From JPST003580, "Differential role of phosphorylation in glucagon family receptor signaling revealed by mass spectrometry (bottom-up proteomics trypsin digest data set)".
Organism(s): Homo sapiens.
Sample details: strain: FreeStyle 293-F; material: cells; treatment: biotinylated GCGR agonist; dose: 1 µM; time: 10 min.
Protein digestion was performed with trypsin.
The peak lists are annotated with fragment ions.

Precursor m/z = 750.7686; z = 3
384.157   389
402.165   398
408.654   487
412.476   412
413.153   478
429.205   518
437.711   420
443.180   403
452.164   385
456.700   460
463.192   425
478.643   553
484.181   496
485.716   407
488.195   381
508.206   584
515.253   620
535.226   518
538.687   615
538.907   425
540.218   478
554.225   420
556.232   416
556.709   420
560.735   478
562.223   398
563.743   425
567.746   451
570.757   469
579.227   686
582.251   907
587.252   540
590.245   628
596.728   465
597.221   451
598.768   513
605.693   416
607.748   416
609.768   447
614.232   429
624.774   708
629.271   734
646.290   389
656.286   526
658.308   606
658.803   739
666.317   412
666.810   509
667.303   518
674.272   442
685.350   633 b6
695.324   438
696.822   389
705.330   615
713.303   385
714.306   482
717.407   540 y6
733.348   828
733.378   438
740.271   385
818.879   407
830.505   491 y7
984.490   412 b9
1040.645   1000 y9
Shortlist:
  (cam)-GDTLLQALDLLPLLIQTVEK (prob. 0.25)